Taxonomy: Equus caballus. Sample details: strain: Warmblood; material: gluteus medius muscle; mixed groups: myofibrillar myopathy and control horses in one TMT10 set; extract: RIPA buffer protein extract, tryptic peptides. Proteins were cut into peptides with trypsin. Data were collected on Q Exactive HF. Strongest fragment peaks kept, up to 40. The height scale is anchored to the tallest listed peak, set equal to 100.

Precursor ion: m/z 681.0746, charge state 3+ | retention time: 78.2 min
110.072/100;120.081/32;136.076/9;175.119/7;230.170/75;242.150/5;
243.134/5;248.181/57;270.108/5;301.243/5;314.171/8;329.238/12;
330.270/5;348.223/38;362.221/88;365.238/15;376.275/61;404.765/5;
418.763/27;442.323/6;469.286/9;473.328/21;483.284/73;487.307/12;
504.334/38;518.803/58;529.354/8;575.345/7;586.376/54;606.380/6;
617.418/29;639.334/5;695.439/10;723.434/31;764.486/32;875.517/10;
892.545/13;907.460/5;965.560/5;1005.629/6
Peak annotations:
- y1 +K[+229.1629], 376.275
- y2 +Q, 504.334
- y3 +L, 617.418
- y4 +F, 764.486
- y5 +Q, 892.545
- y6 +L, 1005.629
- b1 +[+229.1629]-V, 329.238
- b2 +I, 442.323
- b3 +S, 529.354
- b4 +G, 586.376
- b5 +H, 723.434
- b5++, 362.221
- b6++ +L, 418.763
- b7 +E, 965.560
- b7++, 483.284
- b8++ +A, 518.803
- b9++ +L, 575.345
- y2-NH3, 487.307
- y5-NH3, 875.517
- a1, 301.243
- a5, 695.439
- int LQ, 242.150
- int LE, 243.134
- int LEA, 314.171
- imm. H, 110.072
- imm. F, 120.081
- tag ion, 230.170
Best hit: [+229.1629]-VISGHLEALQFLQK[+229.1629]
Assignment confidence: high, 99%
Precursor error: -5.8 ppm
Backbone bonds with an ion: 13 of 13
Protein match: Malonyl-CoA-acyl carrier protein transacylase, mitochondrial (MCAT, F6Z8Z2)
Residues: 288-301
Organism: Equus caballus
Neutral mass: 2040.202 Da
Residues the ladder does not order: none